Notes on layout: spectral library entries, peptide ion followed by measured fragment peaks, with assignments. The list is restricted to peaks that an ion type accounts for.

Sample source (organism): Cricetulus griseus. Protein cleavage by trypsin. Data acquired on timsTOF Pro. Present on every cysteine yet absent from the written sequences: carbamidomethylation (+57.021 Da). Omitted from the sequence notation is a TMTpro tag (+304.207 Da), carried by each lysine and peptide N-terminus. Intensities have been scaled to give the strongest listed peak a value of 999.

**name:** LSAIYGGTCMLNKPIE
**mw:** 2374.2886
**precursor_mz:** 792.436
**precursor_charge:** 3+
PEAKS
{136.076, 999} = imm Y
{305.214, 96} = whole tag
{358.198, 152} = y3
{418.297, 99} = b1
{505.329, 66} = b2
{558.357, 55} = b3-H2O
{576.366, 398} = b3
{660.434, 221} = LNK internal
{661.453, 91} = a4
{689.448, 779} = b4
{852.516, 377} = b5
{904.542, 81} = y5
{909.538, 230} = b6
{966.556, 165} = b7
{1017.630, 78} = y6
{1049.596, 145} = b8-H2O
{1067.599, 151} = b8
{2018.108, 133} = b13
P(correct): 0.99